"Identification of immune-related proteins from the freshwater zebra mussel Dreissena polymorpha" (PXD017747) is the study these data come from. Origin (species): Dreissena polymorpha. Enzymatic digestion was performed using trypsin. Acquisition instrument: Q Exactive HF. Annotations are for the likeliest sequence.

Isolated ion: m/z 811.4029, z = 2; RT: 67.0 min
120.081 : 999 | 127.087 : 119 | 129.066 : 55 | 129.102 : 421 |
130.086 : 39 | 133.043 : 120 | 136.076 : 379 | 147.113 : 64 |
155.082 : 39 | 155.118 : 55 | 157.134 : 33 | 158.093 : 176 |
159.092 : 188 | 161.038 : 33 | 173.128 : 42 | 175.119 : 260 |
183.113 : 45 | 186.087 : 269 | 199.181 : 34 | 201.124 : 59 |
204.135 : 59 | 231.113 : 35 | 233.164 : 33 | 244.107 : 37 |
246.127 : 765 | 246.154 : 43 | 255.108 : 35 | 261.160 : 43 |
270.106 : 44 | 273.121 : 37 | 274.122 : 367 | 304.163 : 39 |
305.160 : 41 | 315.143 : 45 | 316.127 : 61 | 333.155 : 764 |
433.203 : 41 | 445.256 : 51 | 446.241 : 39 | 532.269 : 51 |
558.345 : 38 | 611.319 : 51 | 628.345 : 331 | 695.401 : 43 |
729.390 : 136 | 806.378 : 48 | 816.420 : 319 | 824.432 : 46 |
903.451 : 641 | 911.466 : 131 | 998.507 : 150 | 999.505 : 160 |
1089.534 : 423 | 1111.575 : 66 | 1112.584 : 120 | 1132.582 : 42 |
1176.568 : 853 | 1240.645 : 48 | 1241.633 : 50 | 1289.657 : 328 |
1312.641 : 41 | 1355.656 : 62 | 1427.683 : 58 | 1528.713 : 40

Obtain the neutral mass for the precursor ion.
Computed: 1620.791 Da. Method: (m/z − 1.00728) × 2.

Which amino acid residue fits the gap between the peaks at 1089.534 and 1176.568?
Subtraction gives 87.034, which matches the residue mass of serine (S) (87.032).

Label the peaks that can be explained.
y1+ +R at 175.12, y2+ +E at 304.16, y5+ +PVQ at 628.35, y6+ +T at 729.39, y7+ +S at 816.42, y8+ +S at 903.45, y9+ +W at 1089.53, y10+ +S at 1176.57, y11+ +L at 1289.66, b2+ +NA at 186.09, b3+ +F at 333.16, b4+ +L at 446.24, b7+ +SWS at 806.38, y5-NH3+ at 611.32, b3-H2O+ at 315.14, b3-NH3+ at 316.13, a2+ at 158.09, a3+ at 305.16, LS-CO internal at 173.13, LS-H2O internal at 183.11, LS internal at 201.12, FL-CO internal at 233.16, FL internal at 261.16, imm(F) at 120.08, imm(W) at 159.09

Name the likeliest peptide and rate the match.
NAFLSWSSTPVQER
Confidence: secure

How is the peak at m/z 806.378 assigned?
The m/z 806.378 peak is b7+, meaning the first 7 residues (NAFLSWS), charge 1+.

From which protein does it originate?
2-aminomuconic semialdehyde dehydrogenase (DPMN_005712, A0A9D4MT96), residues 52 to 65; the same sequence is also encoded elsewhere (other genes: 1).